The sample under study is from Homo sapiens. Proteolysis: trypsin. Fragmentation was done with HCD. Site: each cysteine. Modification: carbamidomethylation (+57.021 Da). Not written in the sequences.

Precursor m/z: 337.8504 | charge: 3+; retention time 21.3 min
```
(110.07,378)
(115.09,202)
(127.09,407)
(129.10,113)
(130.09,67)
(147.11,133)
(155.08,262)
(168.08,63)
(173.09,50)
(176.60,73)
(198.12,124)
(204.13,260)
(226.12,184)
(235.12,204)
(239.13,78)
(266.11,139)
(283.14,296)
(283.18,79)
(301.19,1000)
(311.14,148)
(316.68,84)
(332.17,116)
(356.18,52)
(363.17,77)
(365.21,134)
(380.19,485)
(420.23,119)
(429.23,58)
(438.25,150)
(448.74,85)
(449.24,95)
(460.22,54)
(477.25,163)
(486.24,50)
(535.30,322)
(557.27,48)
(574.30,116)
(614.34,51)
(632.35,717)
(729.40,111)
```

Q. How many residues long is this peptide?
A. Its length is 10 residues.

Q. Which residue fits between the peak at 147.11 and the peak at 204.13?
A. The interval measures 57.02 and matches glycine (G), residue mass 57.02.

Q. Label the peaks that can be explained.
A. 110.07 -> imm H; 127.09 -> int GP-CO; 129.10 -> y(1)-H2O; 130.09 -> y(1)-NH3; 147.11 -> y(1); 155.08 -> int GP; 198.12 -> a(2); 204.13 -> y(2); 226.12 -> b(2); 235.12 -> int PH; 266.11 -> b(3)-NH3; 283.14 -> b(3); 283.18 -> y(3)-H2O; 301.19 -> y(3); 316.68 -> y(6)^2+; 332.17 -> p-NH3^3+; 356.18 -> b(7)^2+; 363.17 -> b(4)-NH3; 365.21 -> y(7)^2+; 380.19 -> b(4); 420.23 -> y(4)-H2O; 429.23 -> int PPPH; 438.25 -> y(4); 449.24 -> y(9)-NH3^2+; 460.22 -> b(5)-NH3; 477.25 -> b(5); 486.24 -> int PPHPG; 535.30 -> y(5); 557.27 -> b(6)-NH3; 574.30 -> b(6); 632.35 -> y(6); 729.40 -> y(7)

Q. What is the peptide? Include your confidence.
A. PQGPPPHPGK - almost certain

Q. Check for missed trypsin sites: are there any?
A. No, none.